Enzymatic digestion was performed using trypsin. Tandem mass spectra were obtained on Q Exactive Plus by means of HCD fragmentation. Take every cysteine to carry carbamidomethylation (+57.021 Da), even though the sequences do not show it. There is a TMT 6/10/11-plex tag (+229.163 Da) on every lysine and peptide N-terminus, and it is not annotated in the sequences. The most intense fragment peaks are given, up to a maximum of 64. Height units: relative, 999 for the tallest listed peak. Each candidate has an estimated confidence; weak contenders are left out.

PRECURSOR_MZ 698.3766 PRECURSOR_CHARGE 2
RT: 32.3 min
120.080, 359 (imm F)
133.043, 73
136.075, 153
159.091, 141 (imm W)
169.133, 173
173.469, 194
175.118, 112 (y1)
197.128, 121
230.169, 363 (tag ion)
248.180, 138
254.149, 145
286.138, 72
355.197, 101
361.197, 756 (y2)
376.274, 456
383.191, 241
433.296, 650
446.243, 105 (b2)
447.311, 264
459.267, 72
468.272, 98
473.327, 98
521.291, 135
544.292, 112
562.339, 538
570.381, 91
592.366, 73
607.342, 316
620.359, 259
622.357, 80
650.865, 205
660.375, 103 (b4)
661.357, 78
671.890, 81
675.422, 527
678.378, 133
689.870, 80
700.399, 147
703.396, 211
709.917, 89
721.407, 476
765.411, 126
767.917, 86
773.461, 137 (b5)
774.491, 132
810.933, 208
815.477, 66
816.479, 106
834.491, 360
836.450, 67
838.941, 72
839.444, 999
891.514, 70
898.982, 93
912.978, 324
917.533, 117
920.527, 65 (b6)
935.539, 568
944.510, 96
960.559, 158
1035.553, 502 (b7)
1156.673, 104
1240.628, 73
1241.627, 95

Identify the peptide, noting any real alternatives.
TDTLLFDWR (prob. 99%)
Probably co-isolated: GSFVTITPVGEVLEGK, 3+, precursor 697.74. Ions: 376.27 -> y1 | 433.30 -> y2 | 521.29 -> b3 | 562.34 -> y3 | 620.36 -> b4 | 675.42 -> y4 | 721.41 -> b5 | 774.49 -> y5 | 834.49 -> b6 | 935.54 -> b7 | 960.56 -> y7 | 1156.67 -> y9